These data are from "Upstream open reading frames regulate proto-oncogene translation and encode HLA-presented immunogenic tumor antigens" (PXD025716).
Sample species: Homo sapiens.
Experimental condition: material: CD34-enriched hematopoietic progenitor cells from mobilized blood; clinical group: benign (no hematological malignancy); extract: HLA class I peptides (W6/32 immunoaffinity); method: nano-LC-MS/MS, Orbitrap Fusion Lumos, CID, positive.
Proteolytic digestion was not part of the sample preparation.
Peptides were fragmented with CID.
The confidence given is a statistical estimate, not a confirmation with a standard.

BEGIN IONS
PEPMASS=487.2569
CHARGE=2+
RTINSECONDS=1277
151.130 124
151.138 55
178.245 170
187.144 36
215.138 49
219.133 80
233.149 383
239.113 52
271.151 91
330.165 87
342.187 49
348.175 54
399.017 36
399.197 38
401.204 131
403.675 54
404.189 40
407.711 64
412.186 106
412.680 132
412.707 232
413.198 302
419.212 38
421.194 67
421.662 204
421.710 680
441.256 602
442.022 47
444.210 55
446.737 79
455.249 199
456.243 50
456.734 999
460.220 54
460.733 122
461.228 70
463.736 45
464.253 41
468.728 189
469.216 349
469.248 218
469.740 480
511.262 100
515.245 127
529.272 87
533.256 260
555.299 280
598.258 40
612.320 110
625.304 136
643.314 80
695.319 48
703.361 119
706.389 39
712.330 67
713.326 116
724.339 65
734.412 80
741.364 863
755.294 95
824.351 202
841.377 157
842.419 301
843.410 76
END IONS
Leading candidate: NRAVNGETL
Confidence: high, 99%
Chemical formula: C39H68N14O15
Theoretical neutral mass: 972.4989 Da
Matched intensity: 42%
Backbone bonds with an ion: 7 of 8
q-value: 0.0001
From protein: Centrosomal protein of 170 kDa (CEP170, Q5SW79)
Order not shown by the fragments: N1-R2
Annotation:
  741.36 b7
  421.71 b8(2+)
  441.26 b4
  233.15 y2
  413.20 b8-17(2+)
  555.30 b5
  533.26 y5
  412.71 b8-18(2+)
  401.20 y4-18
  515.25 y5-18
  703.36 y7
  612.32 b6
  271.15 b2
  724.34 b7-17
  342.19 b3
  215.14 y2-18
  419.21 y4